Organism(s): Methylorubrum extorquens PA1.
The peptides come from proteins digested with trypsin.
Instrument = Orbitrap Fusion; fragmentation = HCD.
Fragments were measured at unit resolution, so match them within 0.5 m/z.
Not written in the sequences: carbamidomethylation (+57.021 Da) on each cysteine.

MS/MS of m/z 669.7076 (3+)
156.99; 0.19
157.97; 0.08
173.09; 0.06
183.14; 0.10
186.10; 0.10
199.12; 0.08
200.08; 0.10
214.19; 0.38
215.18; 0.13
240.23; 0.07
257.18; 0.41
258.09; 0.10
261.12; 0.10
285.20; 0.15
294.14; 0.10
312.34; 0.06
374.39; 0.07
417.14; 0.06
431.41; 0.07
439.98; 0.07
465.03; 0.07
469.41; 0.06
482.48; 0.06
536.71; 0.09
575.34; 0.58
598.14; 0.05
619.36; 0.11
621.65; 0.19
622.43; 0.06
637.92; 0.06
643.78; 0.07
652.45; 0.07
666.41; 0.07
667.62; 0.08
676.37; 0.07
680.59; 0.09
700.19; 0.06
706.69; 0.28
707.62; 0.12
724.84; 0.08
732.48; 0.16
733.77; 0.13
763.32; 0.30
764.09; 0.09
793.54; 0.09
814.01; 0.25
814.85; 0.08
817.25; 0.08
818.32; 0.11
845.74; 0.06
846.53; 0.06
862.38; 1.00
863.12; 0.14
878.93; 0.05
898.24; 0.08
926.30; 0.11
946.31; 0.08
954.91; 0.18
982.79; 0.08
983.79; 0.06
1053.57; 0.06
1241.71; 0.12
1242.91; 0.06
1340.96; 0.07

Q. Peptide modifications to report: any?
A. No, none.

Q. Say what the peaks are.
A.
- y3, 261.12
- y4, 374.39
- y7, 619.36
- y8, 732.48
- y11, 1053.57
- y13, 1241.71
- y13²⁺, 621.65
- y15²⁺, 706.69
- y16²⁺, 763.32
- y18²⁺, 862.38
- y18³⁺, 575.34
- y20²⁺, 926.30
- y21²⁺, 954.91
- b2, 156.99
- b3, 214.19
- b4, 285.20
- a4, 257.18
- a3 or y2-H2O, 186.10
- y13 M+1, 1242.91

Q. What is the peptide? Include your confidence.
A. {"VGGAPTLAVGMAHIISSAIGGK": "99%"}

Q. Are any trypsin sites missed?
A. The peptide contains none.